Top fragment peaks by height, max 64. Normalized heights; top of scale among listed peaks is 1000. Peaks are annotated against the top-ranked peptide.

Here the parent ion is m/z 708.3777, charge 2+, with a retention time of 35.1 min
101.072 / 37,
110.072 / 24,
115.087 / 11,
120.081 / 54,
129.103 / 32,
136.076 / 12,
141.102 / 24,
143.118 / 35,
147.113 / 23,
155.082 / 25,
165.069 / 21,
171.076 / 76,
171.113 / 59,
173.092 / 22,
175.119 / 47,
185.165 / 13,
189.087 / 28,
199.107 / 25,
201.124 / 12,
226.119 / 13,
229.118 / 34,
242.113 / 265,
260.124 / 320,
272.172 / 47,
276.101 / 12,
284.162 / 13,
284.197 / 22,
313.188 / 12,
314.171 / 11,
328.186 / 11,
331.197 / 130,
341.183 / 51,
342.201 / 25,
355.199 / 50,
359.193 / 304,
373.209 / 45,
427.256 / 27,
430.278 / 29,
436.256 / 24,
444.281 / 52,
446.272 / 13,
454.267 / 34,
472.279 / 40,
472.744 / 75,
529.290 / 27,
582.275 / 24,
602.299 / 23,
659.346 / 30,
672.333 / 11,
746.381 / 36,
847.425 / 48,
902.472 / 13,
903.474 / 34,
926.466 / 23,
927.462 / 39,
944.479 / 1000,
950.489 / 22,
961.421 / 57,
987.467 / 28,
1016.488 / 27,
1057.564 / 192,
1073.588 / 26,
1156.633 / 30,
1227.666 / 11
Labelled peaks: 175.119 is y1+ +R, 272.172 is y2+ +P, 659.346 is y6+, 746.381 is y7+ +S, 847.425 is y8+ +T, 944.479 is y9+ +P, 472.744 is y9++, 529.290 is y10++ +L, 1156.633 is y11+ +V, 1227.666 is y12+ +A, 189.087 is b2+ +ST, 260.124 is b3+ +A, 359.193 is b4+ +V, 472.279 is b5+ +L, 926.466 is y9-H2O+, 927.462 is y9-NH3+, 171.076 is b2-H2O+, 242.113 is b3-H2O+, 341.183 is b4-H2O+, 454.267 is b5-H2O+, 331.197 is a4+, 444.281 is a5+, 143.118 is int. AV-CO, 155.082 is int. TA-H2O, 171.113 is int. AV, 173.092 is int. TA, 199.107 is int. PT, 284.197 is int. AVL
Possible sequences:
1) STAVLPTSSVNSPR: confident
Formula: C59H102N18O22
Calculated monoisotopic mass: 1414.7416 Da
Mass error: -0.5 ppm
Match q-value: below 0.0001
From protein: Multidrug-efflux transporter (MXAN_7022, Q1CWT8)
Residues: 2-15
Taxon: Myxococcus xanthus
Observed mass: 1414.741 Da

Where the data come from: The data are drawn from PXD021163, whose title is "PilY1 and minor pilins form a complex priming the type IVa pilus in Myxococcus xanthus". The sample was taken from Myxococcus xanthus DK 1622. Digestion of the proteins employed trypsin. The peptides were measured on Q Exactive.